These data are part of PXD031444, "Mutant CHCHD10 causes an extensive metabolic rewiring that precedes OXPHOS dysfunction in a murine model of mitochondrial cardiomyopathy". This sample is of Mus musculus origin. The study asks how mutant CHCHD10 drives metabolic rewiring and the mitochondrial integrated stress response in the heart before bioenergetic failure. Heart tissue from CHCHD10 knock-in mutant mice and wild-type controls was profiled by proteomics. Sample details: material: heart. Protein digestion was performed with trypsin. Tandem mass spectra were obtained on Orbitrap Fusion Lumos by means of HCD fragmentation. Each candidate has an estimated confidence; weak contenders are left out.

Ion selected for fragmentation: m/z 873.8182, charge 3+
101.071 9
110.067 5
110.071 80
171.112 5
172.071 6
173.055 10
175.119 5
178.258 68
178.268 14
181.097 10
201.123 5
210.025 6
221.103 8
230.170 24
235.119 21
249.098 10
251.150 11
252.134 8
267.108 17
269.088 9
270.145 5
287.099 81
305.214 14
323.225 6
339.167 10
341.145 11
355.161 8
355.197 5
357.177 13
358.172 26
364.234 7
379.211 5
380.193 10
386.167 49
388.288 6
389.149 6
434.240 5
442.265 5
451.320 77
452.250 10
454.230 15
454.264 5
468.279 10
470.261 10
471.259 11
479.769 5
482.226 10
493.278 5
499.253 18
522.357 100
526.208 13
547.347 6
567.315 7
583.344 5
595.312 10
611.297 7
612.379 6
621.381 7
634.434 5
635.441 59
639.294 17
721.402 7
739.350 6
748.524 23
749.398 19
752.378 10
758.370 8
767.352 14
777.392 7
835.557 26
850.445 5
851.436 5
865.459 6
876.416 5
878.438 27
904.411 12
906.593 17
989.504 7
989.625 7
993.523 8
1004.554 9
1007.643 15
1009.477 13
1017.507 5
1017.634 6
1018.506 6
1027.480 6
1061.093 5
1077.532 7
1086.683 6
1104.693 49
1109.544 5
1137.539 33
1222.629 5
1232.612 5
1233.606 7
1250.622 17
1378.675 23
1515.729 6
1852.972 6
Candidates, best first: {"DGNVLLHEMQIQHPTASLIAK[+304.2071]": 0.70, "DGNVLLHEMQIQHPTASIIAK[+304.2071]": 0.30}
I/L variants: identical fragment masses.
Fragment ions (top candidate): y1 (451.320), y2 (522.357), y3 (635.441), y4 (748.524), y5 (835.557), y6 (906.593), y7 (1007.643), y8 (1104.693), y9^2+ (621.381), y15^2+ (1004.554), y16^2+ (1061.093), b2 (173.055), b3 (287.099), b4 (386.167), b5 (499.253), b7 (749.398), b8 (878.438), b9 (1009.477), b10 (1137.539), b11 (1250.622), b12 (1378.675), b13 (1515.729), b13^2+ (758.370), y7-H2O (989.625), y8-H2O (1086.683), y9-H2O^2+ (612.379), b3-H2O (269.088), b5-NH3 (482.226), b6-NH3 (595.312), b11-H2O (1232.612), a4 (358.172), a5 (471.259), a7 (721.402), a8 (850.445), a10 (1109.544), a11 (1222.629), int. GN (172.071), int. SL (201.123), int. HP (235.119), int. HE-H2O (249.098), int. LH (251.150), int. PTA-H2O (252.134), int. HE (267.108), int. PTA (270.145), int. PTAS (357.177), int. LLH (364.234), int. IQH (379.211), int. LHE (380.193), int. EMQ (389.149), int. PTASL (470.261), int. LLHE (493.278), int. HEMQ (526.208), int. PTASLI (583.344), Imm-Q (101.071), Imm-H (110.071), whole tag (305.214), b11-H2O isotope (1233.606)